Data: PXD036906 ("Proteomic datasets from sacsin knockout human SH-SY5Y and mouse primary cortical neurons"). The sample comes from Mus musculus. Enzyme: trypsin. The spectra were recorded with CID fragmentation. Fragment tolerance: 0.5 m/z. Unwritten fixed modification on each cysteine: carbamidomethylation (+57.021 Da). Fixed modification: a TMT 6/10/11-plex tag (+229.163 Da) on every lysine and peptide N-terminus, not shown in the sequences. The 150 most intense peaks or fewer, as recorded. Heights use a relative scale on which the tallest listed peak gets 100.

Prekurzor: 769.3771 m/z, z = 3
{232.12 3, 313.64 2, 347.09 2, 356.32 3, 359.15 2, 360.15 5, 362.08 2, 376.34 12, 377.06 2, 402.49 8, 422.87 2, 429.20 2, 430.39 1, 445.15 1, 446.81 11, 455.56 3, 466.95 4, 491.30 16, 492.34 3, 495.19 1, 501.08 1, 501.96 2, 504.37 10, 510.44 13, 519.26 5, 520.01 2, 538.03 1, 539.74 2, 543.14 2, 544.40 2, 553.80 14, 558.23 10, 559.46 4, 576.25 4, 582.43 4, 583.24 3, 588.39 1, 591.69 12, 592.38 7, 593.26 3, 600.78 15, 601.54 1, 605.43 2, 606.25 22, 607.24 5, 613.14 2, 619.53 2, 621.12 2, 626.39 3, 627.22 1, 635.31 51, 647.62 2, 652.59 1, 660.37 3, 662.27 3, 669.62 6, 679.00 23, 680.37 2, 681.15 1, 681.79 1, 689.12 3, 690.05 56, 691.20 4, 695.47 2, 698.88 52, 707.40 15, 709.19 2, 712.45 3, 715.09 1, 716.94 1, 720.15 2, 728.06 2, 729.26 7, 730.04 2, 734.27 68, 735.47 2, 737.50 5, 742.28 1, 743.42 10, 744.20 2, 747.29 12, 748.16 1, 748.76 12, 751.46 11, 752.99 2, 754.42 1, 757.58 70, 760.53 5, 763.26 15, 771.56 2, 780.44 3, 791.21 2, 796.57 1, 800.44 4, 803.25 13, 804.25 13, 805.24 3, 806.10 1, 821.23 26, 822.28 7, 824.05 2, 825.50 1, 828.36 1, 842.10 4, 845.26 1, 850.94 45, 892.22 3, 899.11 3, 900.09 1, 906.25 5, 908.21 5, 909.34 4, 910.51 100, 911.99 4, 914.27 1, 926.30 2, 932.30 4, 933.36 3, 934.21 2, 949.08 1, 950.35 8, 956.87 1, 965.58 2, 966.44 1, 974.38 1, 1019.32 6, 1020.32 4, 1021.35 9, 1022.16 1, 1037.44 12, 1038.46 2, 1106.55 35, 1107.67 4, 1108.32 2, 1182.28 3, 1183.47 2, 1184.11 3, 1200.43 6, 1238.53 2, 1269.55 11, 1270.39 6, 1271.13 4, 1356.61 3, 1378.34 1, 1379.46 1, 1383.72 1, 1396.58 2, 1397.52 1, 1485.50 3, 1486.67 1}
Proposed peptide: SQNTSYPVYSENTDDK
Estimated confidence: 99%
Close rivals: none found
Molecular formula: C93[13C]8H154N22[15N]2O37
Mass error: -0.9 ppm
Matched intensity: 63%
Backbone bonds with an ion: 12 of 15
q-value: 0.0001
Residues the ladder does not order: S1-T4
Fragment matches:
* 376.34 = y1
* 491.30 = y2
* 606.25 = y3
* 707.40 = y4
* 821.23 = y5
* 950.35 = y6
* 1037.44 = y7
* 1200.43 = y8
* 600.78 = y8 2+
* 698.88 = y10 2+
* 780.44 = y11 2+
* 660.37 = b4
* 747.29 = b5
* 910.51 = b6
* 504.37 = b7 2+
* 1106.55 = b8
* 553.80 = b8 2+
* 1269.55 = b9
* 635.31 = b9 2+
* 1356.61 = b10
* 679.00 = b10 2+
* 743.42 = b11 2+
* 800.44 = b12 2+
* 850.94 = b13 2+
* 803.25 = y5-H2O
* 804.25 = y5-NH3
* 591.69 = y8-H2O 2+
* 690.05 = y10-H2O 2+
* 734.27 = b11-H2O 2+
* 492.34 = y2 isotope
* 607.24 = y3 isotope
* 748.16 = b5 isotope
* 805.24 = y5-NH3 isotope
* 822.28 = y5 isotope
* 1038.46 = y7 isotope
* 1107.67 = b8 isotope
* 1270.39 = b9 isotope